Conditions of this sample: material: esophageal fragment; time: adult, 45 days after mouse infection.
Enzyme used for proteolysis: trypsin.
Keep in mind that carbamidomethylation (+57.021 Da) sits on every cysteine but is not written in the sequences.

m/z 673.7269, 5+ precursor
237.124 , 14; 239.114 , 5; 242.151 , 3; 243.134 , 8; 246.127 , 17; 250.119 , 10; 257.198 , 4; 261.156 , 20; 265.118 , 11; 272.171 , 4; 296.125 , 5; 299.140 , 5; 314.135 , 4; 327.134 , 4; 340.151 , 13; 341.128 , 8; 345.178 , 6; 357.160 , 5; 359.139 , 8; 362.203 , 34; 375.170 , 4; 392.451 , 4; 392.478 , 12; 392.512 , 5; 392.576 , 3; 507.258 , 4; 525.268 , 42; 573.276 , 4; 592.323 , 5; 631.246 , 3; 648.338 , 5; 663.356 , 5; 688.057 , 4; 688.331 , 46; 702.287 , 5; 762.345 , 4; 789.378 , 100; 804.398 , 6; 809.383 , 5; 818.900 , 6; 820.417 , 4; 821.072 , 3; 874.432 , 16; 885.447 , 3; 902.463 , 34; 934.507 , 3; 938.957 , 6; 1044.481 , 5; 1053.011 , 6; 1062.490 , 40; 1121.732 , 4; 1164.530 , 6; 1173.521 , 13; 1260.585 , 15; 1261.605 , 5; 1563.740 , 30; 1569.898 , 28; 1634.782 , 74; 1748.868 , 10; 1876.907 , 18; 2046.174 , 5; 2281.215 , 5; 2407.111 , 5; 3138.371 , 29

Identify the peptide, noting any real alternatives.
KKDFETAITHYDNAIELDPTCITYYTNK [0.99]

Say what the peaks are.
261.156 y2; 362.203 y3; 525.268 y4; 688.331 y5; 789.378 y6; 902.463 y7; 1062.490 y8; 1260.585 y10; 809.383 y13(2+); 257.198 b2; 648.338 b5; 820.417 b7; 1563.740 b13; 1634.782 b14; 874.432 b15(2+); 1876.907 b16; 938.957 b16(2+); 1053.011 b18(2+); 345.178 y3-NH3; 507.258 y4-H2O; 885.447 y7-NH3; 1044.481 y8-H2O; 573.276 y9-H2O(2+); 237.124 int(TY-CO); 239.114 int(TH); 243.134 int(IE); 265.118 int(TY); 296.125 int(DPT-H2O); 299.140 int(YY-CO); 314.135 int(DPT); 327.134 int(YY); 341.128 int(PTC-H2O); 357.160 int(TCI-H2O); 359.139 int(PTC); 375.170 int(TCI)

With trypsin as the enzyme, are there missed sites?
The chain stayed uncut after K1 and K2, which makes 2.